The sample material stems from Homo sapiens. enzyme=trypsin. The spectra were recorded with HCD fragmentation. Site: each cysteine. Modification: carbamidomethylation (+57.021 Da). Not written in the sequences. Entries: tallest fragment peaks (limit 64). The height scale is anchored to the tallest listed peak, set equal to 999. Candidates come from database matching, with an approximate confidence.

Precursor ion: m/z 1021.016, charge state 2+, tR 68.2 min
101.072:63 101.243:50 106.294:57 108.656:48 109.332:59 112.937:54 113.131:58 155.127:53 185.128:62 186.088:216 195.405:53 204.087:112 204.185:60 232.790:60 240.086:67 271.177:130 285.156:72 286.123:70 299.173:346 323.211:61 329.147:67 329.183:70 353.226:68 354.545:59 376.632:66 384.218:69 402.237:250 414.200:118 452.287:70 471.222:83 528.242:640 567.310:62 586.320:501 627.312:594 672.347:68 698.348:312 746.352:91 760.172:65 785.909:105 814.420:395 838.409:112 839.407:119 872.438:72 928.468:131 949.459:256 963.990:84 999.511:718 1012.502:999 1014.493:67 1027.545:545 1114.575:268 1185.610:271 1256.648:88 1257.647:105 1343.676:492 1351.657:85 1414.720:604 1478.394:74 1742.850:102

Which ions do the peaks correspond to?
y4 = 402.237, y6 +PS = 586.320, y10 = 1027.545, y11 +S = 1114.575, y12 +A = 1185.610, y13 +A = 1256.648, y14 +S = 1343.676, y14(2+) = 672.347, y15 +A = 1414.720, y17(2+) +GV = 785.909, y18(2+) +G = 814.420, y19 +D = 1742.850, y20(2+) +L = 928.468, y21(2+) +A = 963.990, b2 +[Carbamyl]-AA = 186.088, b3 +L = 299.173, b4 +D = 414.200, b5 +G = 471.222, b6 +G = 528.242, b7 +V = 627.312, b8 +A = 698.348, b12 = 1014.493, b10-H2O = 838.409, a3 = 271.177, precursor-NH3(2+) = 1012.502, AL internal = 185.128, GGVA internal = 285.156, DGGV internal = 329.147, VASA internal = 329.183, b10-H2O iso1 = 839.407, y13 iso1 = 1257.647

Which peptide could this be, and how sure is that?
[Carbamyl]-AALDGGVASAASPESKPSPGTK
Confidence: 99%